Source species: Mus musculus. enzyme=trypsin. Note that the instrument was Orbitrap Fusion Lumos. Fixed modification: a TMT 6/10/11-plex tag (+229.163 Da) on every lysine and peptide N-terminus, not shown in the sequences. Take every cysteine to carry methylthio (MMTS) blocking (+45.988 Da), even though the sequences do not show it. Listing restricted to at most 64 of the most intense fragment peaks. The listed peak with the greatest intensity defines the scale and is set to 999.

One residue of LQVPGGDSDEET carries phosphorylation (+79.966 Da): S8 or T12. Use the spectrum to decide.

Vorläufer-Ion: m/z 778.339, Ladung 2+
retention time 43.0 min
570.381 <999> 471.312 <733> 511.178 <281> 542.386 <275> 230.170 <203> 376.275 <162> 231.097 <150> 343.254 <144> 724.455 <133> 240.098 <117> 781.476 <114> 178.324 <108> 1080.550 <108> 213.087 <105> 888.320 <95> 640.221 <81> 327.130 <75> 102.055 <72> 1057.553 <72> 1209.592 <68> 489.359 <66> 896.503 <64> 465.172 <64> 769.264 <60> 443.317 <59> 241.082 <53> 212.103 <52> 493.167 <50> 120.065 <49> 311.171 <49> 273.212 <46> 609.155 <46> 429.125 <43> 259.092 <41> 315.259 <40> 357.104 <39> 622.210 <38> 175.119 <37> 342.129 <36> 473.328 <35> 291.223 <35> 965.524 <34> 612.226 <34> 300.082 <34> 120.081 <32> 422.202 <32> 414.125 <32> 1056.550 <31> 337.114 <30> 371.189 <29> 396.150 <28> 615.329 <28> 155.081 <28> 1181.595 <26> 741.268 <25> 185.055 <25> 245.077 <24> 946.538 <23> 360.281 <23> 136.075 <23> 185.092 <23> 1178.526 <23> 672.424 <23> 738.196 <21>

LQVPGGDS[Phospho]DEET, with S8 as the site. Agreement with y1 at 120.065 and b9 at 1178.526 is found for S8 but not for T12.

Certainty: 99%
Fragment annotation:
120.065: y1
343.254: b1
471.312: b2
570.381: b3
724.455: b5
781.476: b6
896.503: b7
1178.526: b9
102.055: y1-H2O
231.097: y2-H2O
888.320: y9-H3PO4
965.524: b8-H3PO4
1080.550: b9-H3PO4
1209.592: b10-H3PO4
315.259: a1
443.317: a2
542.386: a3
155.081: internal-PG
212.103: internal-PGG
241.082: internal-EE-H2O
245.077: internal-DE
259.092: internal-EE
311.171: internal-VPGG
327.130: internal-PGGD
609.155: internal-PGGDS[Phospho]D
230.170: intact tag